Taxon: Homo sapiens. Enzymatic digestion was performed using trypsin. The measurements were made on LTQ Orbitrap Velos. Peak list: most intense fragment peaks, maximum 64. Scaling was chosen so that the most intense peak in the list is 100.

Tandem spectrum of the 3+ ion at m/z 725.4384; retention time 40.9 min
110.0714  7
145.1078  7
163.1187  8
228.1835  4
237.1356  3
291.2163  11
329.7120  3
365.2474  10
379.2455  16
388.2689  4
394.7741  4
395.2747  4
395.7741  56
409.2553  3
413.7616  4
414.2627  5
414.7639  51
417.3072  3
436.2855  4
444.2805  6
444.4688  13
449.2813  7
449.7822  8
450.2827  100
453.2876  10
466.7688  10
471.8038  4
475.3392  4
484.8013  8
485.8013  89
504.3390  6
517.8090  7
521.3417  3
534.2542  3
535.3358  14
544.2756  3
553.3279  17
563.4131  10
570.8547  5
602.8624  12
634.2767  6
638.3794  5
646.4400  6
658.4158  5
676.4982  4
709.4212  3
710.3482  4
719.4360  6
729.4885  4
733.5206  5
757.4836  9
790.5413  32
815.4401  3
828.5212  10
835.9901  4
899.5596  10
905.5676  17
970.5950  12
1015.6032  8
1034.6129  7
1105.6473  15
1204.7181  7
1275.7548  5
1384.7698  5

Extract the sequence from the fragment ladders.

Precursor: m/z 725.4384; charge: 3+; neutral mass: 2173.293 Da.

We read the y series from the C-terminus, starting from water plus a proton (19.018):
y1 291.2163: +272.1985 = K(+144.10)
y2 563.4131: +272.1968 = K(+144.10)
y3 676.4982: +113.0851 = L/I
y4 733.5206: +57.0224 = G
y5 790.5413: +57.0207 = G
y6 905.5676: +115.0263 = D
y7 1034.6129: +129.0453 = E
y8 1105.6473: +71.0344 = A
y9 1204.7181: +99.0708 = V
y10 1275.7548: +71.0367 = A
Final y -> MH+: 898.55 = an unassigned stretch

b ladder, read from the N-terminal end, beginning with a proton (1.007):
b1 417.3072: +416.2999 = K(+144.10) with the terminal +144.10
b2 504.3390: +87.0318 = S
b4 658.4158: +154.0768 = a gap (could be G + P, in either order)
b5 757.4836: +99.0678 = V
b6 828.5212: +71.0376 = A
b7 899.5596: +71.0384 = A
b8 970.5950: +71.0354 = A
b? 1384.7698: +414.1748 = an unassigned stretch

Partial sequence: (itraq4)-K(itraq4)S[154.0768 Da]VAAAVAEDGGLK(itraq4)K(itraq4). Read L as L or I.

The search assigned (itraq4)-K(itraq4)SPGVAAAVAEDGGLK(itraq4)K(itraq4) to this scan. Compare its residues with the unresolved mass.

The gap of 154.0768 is PG, calculated 154.074.
Total: 2173.292 Da calculated, 2173.293 Da from the precursor.

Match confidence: near certain, 99%
Peaks accounted for:
m/z 145.1078: tag ion
m/z 291.2163: y1
m/z 329.7120: b4^2
m/z 379.2455: b5^2
m/z 395.7741: y5^2
m/z 414.7639: b6^2
m/z 417.3072: b1
m/z 444.2805: y6-H2O^2
m/z 450.2827: b7^2
m/z 453.2876: y6^2
m/z 485.8013: b8^2
m/z 504.3390: b2
m/z 517.8090: y7^2
m/z 535.3358: b9^2
m/z 553.3279: y8^2
m/z 563.4131: y2
m/z 570.8547: b10^2
m/z 602.8624: y9^2
m/z 638.3794: y10^2
m/z 658.4158: b4
m/z 676.4982: y3
m/z 709.4212: y12^2
m/z 719.4360: precursor-H2O^3
m/z 729.4885: a5
m/z 733.5206: y4
m/z 757.4836: b5
m/z 790.5413: y5
m/z 828.5212: b6
m/z 835.9901: y15^2
m/z 899.5596: b7
m/z 905.5676: y6
m/z 970.5950: b8
m/z 1034.6129: y7
m/z 1105.6473: y8
m/z 1204.7181: y9
m/z 1275.7548: y10
m/z 1384.7698: b12